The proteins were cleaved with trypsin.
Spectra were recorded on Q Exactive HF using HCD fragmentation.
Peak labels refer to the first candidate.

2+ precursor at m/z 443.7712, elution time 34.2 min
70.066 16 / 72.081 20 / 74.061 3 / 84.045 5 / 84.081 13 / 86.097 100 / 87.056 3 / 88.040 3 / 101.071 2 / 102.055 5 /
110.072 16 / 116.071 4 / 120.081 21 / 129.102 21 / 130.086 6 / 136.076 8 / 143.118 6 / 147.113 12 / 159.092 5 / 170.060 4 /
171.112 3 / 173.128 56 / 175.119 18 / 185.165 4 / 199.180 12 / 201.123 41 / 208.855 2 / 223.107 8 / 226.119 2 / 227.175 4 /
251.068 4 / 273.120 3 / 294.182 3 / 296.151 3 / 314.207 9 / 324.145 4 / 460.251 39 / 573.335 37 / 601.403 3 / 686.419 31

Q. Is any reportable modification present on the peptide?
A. No, nothing to report.

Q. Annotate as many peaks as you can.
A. y1 (175.119), y4 (460.251), y5 (573.335), y6 (686.419), b2 (201.123), b3 (314.207), y2-NH3 (273.120), a2 (173.128), int LG-CO (143.118), int LG (171.112), int LL-CO (199.180), int LL (227.175), immonium L/I (86.097), immonium D (88.040)

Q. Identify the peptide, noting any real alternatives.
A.
1. SLLLGLDR (good, 95%)

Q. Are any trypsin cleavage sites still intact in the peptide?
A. Count: 0.

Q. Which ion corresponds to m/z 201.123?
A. Identity of m/z 201.123: b2 - the first 2 residues (SL), charge 1+.

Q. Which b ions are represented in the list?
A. b2 and b3.

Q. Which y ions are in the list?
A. y1, y4, y5 and y6.